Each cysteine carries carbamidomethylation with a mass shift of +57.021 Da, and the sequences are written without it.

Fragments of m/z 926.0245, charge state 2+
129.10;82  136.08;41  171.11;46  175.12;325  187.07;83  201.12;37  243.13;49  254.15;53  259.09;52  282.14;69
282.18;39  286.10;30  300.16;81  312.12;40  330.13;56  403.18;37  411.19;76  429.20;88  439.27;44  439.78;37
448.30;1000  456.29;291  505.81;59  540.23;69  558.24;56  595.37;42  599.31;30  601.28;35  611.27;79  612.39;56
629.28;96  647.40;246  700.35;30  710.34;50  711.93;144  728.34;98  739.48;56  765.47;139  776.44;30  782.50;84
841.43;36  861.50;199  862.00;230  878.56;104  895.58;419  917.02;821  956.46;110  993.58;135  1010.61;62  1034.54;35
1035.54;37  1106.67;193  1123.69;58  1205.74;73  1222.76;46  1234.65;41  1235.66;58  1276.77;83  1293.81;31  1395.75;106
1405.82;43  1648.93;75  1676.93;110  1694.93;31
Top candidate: EGIEEAVLDIGLRPAIR (confidence 0.99)
PTMs: none; Elemental formula: C81H139N23O26; Theoretical neutral mass: 1850.0262 Da; Mass error: +4.5 ppm; Backbone bonds with an ion: 13 of 16; From protein: Large ribosomal subunit protein uL18 (rpl18, O26130)
Assignments: GI internal 171.11, y_1 175.12, b_2 187.07, IE internal 243.13, EE internal 259.09, b_3-H2O 282.14, PAI internal 282.18, b_3 300.16, EEA-H2O internal 312.12, EEA internal 330.13, b_4-H2O 411.19, b_4 429.20, y_4-NH3 439.27, y_8-NH3++ 439.78, y_8++ 448.30, y_4 456.29, y_9++ 505.81, b_5-H2O 540.23, b_5 558.24, y_5-NH3 595.37, a_6 601.28, b_6-H2O 611.27, y_5 612.39, b_6 629.28, y_12++ 647.40, a_7 700.35, b_7-H2O 710.34, y_13++ 711.93, b_7 728.34, y_7-NH3 765.47, y_14++ 776.44, y_7 782.50, b_8 841.43, y_16++ 861.50, y_16++ 13C 862.00, y_8-NH3 878.56, y_8 895.58, parent-H2O++ 917.02, b_9 956.46, y_9-NH3 993.58, y_9 1010.61, y_10-NH3 1106.67, y_10 1123.69, y_11-NH3 1205.74, y_11 1222.76, y_12-NH3 1276.77, y_12 1293.81, b_13 1395.75, y_13-NH3 1405.82, a_16 1648.93, b_16 1676.93

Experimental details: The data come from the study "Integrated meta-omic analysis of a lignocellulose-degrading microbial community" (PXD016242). Conditions of this sample: organism: SEM1b microbial consortium (Ruminiclostridium thermocellum, Coprothermobacter proteolyticus, Methanothermobacter thermautotrophicus and others); material: cells from culture; medium: spruce cellulose medium; time: 13 h. enzyme=trypsin. Acquired on Q Exactive with HCD.